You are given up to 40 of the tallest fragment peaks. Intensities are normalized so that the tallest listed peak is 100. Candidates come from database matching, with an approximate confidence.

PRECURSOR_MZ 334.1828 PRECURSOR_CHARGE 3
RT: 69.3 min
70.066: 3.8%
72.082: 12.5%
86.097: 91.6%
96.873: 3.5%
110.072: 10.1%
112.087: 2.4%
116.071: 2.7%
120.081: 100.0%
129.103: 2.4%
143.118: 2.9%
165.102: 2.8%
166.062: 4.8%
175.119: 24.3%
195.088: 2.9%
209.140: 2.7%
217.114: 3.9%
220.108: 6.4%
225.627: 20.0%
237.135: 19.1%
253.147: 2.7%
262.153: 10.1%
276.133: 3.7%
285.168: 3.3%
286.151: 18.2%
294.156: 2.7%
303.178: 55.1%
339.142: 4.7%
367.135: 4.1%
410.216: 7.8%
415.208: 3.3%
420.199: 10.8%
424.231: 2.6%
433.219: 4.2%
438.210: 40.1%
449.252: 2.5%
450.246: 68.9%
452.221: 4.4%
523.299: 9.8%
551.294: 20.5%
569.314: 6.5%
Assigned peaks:
- y1 +R, 175.12
- y2 +Q, 303.18
- y3 +F, 450.25
- y3++, 225.63
- b2 +VH, 237.14
- b3 +G, 294.16
- b5 +SG, 438.21
- b6 +L, 551.29
- y2-H2O, 285.17
- y2-NH3, 286.15
- y3-NH3, 433.22
- y3-NH3++, 217.11
- b5-H2O, 420.20
- a2, 209.14
- a5, 410.22
- a6, 523.30
- internal HG, 195.09
- internal FQ, 276.13
- internal HGSG, 339.14
- imm. V, 72.08
- imm. L/I, 86.10
- imm. H, 110.07
- imm. R-NH3, 112.09
- imm. F, 120.08
Putative peptide: VHGSGLFQR
Reliability: 99%
Alternative assignments: nothing close
Modifications: none
Chemical formula: C44H69N15O12
Calculated monoisotopic mass: 999.5250 Da
Share of listed intensity explained: 89%
Cleavages seen: 6 of 8
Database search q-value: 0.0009
Observed mass: 999.527 Da
Stretches of unproven order: V1-H2, S4-G5

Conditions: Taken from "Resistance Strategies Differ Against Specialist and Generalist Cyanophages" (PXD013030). Conditions of this sample: organism: Synechococcus; treatment: cyanophage infection. Protease: trypsin. Fragmentation by HCD; spectra measured on Q Exactive.